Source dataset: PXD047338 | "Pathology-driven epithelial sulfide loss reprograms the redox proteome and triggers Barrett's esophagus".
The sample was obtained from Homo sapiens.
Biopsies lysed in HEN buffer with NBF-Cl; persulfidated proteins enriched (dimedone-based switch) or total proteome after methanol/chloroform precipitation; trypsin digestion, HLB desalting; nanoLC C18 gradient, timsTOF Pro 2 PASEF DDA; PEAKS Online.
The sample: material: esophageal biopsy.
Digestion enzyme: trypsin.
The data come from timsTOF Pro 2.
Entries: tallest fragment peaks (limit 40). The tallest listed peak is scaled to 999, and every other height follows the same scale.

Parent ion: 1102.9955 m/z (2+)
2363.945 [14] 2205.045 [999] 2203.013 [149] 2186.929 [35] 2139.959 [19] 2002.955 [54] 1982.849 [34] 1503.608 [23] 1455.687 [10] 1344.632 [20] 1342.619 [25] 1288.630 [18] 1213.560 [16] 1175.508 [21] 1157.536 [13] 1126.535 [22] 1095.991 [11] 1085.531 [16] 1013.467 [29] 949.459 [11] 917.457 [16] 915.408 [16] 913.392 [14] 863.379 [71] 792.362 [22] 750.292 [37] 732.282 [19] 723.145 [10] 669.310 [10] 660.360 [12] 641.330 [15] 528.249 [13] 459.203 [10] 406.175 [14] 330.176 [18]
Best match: TDLEM[Dioxidation]QIESLNEELAYM[Oxidation]K
ID confidence: tentative, 40%
Other contenders: n/a
Measured neutral mass: 2203.976 Da
Identified fragments: b4 (459.203), y4 (528.249), y5 (641.330), b6-H2O (732.282), b6 (750.292), b7 (863.379), y8-CH4SO (949.459), y8 (1013.467), y9 (1126.535), b10-NH3 (1175.508), y10 (1213.560), y11 (1342.619), y12 (1455.687)